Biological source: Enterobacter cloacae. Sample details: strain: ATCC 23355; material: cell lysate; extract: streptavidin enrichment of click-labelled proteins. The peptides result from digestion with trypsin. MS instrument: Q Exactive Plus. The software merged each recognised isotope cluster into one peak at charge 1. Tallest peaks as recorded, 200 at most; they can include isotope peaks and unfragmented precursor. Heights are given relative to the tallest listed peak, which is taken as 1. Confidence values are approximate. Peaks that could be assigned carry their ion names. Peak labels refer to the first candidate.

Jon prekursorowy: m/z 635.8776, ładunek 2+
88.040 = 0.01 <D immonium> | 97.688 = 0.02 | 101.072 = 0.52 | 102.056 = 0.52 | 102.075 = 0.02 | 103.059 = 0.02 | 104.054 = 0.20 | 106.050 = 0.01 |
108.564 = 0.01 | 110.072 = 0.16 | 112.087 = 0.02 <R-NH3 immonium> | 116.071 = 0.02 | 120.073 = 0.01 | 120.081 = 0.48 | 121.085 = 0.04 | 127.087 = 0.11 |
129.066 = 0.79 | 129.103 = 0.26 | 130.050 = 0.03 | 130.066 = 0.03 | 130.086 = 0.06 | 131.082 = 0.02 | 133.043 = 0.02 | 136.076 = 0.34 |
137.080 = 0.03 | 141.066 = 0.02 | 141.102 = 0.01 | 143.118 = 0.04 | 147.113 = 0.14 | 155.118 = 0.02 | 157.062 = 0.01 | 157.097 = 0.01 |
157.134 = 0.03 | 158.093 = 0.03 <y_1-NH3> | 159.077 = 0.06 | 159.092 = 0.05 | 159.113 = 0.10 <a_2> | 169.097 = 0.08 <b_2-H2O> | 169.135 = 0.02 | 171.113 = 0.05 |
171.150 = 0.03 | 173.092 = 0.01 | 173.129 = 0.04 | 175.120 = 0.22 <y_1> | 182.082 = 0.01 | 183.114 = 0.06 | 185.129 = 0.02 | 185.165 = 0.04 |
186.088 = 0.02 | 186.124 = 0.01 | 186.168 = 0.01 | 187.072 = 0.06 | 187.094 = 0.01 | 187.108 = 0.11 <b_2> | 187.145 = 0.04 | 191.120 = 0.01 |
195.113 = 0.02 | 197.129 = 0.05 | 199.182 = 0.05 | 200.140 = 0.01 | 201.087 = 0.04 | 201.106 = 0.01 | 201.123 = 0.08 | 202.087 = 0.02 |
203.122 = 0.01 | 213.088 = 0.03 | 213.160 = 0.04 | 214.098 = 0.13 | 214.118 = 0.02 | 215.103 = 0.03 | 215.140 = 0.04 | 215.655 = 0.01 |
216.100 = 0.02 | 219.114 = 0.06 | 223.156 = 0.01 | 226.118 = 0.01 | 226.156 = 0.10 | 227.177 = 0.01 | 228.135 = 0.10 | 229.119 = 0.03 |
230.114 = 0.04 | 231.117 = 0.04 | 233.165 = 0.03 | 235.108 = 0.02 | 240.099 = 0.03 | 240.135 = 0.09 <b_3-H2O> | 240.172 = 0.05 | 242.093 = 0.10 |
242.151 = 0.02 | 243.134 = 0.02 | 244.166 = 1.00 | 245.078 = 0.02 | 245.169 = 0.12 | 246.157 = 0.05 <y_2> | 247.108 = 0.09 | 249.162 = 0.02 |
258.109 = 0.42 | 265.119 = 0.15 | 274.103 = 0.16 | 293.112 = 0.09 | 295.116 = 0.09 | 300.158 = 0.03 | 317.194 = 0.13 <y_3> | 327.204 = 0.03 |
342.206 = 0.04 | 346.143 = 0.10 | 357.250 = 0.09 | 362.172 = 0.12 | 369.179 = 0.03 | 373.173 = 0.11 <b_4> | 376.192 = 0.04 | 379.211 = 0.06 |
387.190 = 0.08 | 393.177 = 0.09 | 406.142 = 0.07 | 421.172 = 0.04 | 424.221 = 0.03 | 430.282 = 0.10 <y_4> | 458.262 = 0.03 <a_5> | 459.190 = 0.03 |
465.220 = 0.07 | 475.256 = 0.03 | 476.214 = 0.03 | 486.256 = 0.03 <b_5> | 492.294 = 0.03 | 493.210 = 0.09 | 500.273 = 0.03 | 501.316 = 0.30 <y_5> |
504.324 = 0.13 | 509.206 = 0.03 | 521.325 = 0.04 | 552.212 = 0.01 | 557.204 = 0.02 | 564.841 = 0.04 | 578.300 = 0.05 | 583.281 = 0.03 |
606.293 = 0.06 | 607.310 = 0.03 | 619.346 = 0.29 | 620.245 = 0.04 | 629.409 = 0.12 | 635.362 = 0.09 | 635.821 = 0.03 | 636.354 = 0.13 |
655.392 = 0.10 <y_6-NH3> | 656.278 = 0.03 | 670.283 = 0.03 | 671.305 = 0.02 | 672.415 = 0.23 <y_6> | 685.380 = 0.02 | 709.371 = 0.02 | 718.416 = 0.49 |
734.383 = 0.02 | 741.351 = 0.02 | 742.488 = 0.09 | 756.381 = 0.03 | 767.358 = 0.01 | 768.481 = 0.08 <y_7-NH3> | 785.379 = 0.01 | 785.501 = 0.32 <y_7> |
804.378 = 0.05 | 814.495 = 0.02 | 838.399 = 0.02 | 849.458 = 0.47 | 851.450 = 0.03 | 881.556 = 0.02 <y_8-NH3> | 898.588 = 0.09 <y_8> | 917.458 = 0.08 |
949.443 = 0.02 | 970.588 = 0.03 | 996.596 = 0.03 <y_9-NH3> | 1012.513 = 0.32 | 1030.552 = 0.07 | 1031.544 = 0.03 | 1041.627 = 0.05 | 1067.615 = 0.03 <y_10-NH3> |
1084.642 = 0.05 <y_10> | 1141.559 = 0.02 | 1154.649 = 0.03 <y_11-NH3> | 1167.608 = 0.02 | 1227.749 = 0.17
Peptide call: VSADILK(carb)ALAAR - 0.90
Modifications: carbamylation on K7
Formula: C55H99N17O17
Theoretical neutral mass: 1269.7405 Da
Precursor mass error: +0.1 ppm
Species: Enterobacter cloacae